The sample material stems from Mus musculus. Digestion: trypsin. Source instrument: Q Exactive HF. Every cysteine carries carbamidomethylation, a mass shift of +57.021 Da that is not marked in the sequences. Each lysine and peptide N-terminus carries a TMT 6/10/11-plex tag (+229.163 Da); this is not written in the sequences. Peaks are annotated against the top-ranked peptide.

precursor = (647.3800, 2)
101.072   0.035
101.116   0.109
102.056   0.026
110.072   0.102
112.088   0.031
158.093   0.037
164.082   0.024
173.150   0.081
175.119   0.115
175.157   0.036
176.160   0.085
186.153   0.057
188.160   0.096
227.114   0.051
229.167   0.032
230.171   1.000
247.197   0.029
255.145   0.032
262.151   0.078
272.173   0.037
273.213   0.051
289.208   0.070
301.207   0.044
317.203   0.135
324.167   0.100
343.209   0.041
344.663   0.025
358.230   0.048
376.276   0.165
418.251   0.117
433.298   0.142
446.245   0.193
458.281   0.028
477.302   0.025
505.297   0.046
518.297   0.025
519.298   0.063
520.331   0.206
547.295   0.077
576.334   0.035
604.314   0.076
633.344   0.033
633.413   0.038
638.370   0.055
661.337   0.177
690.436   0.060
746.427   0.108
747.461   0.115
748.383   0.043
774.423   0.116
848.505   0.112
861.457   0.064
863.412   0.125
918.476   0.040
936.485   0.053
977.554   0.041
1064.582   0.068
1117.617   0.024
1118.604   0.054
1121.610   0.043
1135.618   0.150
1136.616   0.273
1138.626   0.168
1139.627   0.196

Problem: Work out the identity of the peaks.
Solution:
230.171,cleaved tag
520.331,y3+
446.245,b2+
661.337,b5+
376.276,y1+
433.298,y2+
317.203,b1+
418.251,a2+
774.423,b6+
747.461,y6+
848.505,y7+
746.427,a6+
547.295,b3+
604.314,b4+
289.208,a1+
861.457,b7+
519.298,a3+
690.436,y5+
638.370,precursor-H2O++
977.554,y8+
918.476,b8+
633.413,y4+
633.344,a5+
102.056,imm E

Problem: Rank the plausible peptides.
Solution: SETGGLSGK
Chance of being right: 99%